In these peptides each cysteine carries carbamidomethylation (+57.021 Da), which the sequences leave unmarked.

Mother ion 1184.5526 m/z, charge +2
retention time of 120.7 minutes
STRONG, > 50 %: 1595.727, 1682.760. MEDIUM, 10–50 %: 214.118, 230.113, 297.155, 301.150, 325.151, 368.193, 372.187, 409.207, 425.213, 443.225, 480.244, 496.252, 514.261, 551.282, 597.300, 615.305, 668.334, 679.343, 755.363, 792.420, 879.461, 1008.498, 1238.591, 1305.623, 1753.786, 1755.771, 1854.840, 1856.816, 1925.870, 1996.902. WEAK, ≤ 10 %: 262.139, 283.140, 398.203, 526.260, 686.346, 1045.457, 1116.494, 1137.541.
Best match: TQAAAATASPMETEESLQAAFDK (confidence 99%)
Calculated mass: 2367.0900 Da | Precursor error: +0.3 ppm | Matched intensity: 86% | Organism: Bdellovibrio bacteriovorus | Measured neutral mass: 2367.091 Da | Order not shown by the fragments: T1-Q2, P10-E12, D22-K23
Ion assignments:
internal-AAA: 214.118
b2: 230.113
y2: 262.139
b3-H2O: 283.140
b3: 301.150
b4: 372.187
y3: 409.207
b5-H2O: 425.213
b5: 443.225
y4: 480.244
b6-H2O: 496.252
b6: 514.261
y5: 551.282
b7-H2O: 597.300
b7: 615.305
b8-H2O: 668.334
y6: 679.343
b8: 686.346
b9-H2O: 755.363
y7: 792.420
y8: 879.461
y9: 1008.498
y10: 1137.541
y11: 1238.591
y14: 1595.727
y15: 1682.760
y16: 1753.786
y17: 1854.840
y18: 1925.870
y19: 1996.902

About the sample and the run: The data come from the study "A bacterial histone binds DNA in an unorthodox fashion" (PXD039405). Experimental condition: organism: Bdellovibrio bacteriovorus; material: cells; extract: whole cell extract; method: Q Exactive, HCD, 120 min gradient. Proteolytic enzyme: trypsin. Method used for fragmentation: HCD.